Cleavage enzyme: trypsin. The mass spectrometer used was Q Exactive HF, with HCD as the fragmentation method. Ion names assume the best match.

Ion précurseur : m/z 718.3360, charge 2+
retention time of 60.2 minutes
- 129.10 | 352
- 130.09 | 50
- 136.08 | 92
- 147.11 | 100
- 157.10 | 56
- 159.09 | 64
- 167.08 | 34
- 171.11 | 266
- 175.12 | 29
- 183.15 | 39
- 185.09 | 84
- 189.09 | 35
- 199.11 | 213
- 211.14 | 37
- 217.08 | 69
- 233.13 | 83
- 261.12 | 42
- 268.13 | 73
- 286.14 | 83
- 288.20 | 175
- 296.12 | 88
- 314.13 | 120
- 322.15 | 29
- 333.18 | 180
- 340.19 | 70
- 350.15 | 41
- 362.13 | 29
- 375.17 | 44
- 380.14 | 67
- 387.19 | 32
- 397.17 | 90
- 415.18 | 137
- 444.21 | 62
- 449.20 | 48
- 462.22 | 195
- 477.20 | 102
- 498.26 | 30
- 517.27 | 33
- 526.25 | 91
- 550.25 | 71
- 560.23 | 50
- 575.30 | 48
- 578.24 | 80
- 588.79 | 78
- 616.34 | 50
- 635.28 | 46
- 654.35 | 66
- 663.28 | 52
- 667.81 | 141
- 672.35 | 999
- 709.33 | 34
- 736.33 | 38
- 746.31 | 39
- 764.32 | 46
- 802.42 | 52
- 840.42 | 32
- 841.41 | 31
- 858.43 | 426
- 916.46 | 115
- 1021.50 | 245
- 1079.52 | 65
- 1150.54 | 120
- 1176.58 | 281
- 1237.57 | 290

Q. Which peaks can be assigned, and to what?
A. y1 (147.11); y3 (333.18); y4 (462.22); y5 (575.30); y6 (672.35); y7 (858.43); y8 (1021.50); y9 (1150.54); y10 (1237.57); y11^2 (667.81); b2 (199.11); b3 (286.14); b4 (415.18); b5 (578.24); b6 (764.32); y1-18 (129.10); y1-17 (130.09); y4-18 (444.21); y6-18 (654.35); y7-18 (840.42); y7-17 (841.41); b3-18 (268.13); b4-18 (397.17); b5-18 (560.23); b6-18 (746.31); a2 (171.11); a4 (387.19); a5 (550.25); a6 (736.33); precursor-18^2 (709.33); PS-28 internal (157.10); PS-18 internal (167.08); PI-28 internal (183.15); PS internal (185.09); SE-28 internal (189.09); PI internal (211.14); SE internal (217.08); PSE-18 internal (296.12); PSE internal (314.13); YW-28 internal (322.15); PIE internal (340.19); YW internal (350.15); SEY-18 internal (362.13); SEY internal (380.14); PSEY internal (477.20); PIEGE internal (526.25); PSEYW internal (663.28); imm Y (136.08); imm W (159.09)

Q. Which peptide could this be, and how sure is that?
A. TPSEYWPIEGEK, probable

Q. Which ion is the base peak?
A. Peak at m/z 672.35, assigned y6: the last 6 residues (PIEGEK), charge 1+.

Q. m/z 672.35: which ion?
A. The ion y6 gives the peak at m/z 672.35; it corresponds to the last 6 residues (PIEGEK), charge 1+.